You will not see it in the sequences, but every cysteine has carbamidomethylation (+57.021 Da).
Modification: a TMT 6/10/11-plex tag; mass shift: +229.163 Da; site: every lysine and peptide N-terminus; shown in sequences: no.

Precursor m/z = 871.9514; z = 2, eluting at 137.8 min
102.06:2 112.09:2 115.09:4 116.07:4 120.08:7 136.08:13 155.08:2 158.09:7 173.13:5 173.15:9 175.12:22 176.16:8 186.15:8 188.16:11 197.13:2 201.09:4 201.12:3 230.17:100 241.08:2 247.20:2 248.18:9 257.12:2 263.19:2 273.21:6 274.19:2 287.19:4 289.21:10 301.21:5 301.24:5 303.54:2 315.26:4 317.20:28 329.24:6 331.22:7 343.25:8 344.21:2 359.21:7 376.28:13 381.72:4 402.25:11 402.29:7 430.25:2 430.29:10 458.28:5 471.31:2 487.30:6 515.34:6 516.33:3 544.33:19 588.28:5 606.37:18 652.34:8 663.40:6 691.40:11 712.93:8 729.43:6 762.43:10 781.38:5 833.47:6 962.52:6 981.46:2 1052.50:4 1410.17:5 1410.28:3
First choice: SLNFAAEENYTVR, 0.99
Modified residues: only the fixed ones
Precursor error: +2.5 ppm
Matched intensity: 56%
Bonds covered: 10 of 12
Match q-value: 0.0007
Protein: Uncharacterized protein (EMIHUDRAFT_112218, R1F162)
Residues: 27-39
Organism: Emiliania huxleyi
Neutral mass: 1741.888 Da
Fragment ions: 175.12 y1, 274.19 y2, 652.34 y5, 781.38 y6, 981.46 y8, 1052.50 y9, 317.20 b1, 430.29 b2, 544.33 b3, 691.40 b4, 762.43 b5, 833.47 b6, 962.52 b7, 158.09 y1-17, 289.21 a1, 402.29 a2, 516.33 a3, 663.40 a4, 102.06 Imm-E, 112.09 Imm-R-17, 120.08 Imm-F, 136.08 Imm-Y, 230.17 cleaved tag

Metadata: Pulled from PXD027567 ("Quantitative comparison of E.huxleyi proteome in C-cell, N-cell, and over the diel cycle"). The sample was prepared from Emiliania huxleyi. Cleavage enzyme: trypsin. How were the spectra acquired? On Q Exactive HF, using HCD.